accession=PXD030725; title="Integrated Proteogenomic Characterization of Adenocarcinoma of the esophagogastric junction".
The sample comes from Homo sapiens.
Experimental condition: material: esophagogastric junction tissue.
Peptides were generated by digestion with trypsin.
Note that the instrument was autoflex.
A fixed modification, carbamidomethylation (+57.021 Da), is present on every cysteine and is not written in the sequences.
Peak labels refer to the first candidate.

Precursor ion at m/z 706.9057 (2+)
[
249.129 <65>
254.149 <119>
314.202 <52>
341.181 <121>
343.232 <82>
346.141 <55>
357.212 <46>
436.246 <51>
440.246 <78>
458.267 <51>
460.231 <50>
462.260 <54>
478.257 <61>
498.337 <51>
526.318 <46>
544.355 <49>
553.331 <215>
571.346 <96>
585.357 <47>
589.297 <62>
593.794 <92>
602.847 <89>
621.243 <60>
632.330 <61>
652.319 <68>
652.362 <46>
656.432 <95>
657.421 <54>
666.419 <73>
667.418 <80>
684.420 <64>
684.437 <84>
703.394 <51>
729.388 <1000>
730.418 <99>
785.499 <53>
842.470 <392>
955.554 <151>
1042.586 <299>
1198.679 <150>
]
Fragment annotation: [(729.388, "y7"), (842.470, "y8"), (1042.586, "y10"), (553.331, "b6-H2O"), (955.554, "y9"), (1198.679, "y12"), (254.149, "b3-H2O"), (571.346, "b6"), (440.246, "b5-H2O"), (666.419, "b7-H2O"), (632.330, "y6"), (357.212, "internal GVSL")]
Proposed peptide: LTGVSLLPAVSAER, probability 0.90
PTMs: none | Elemental formula: C62H109N17O20 | Precursor mass error: -4.7 ppm | Explained intensity: 59% | Cleavages seen: 6 of 13 | Protein: Mas-related G-protein coupled receptor member F (MRGPRF, Q96AM1) | Protein's organism: Homo sapiens | Termini: one end was not made by the enzyme | Order not fixed by the main ion series: L1-T2, G3-V4, A9-R14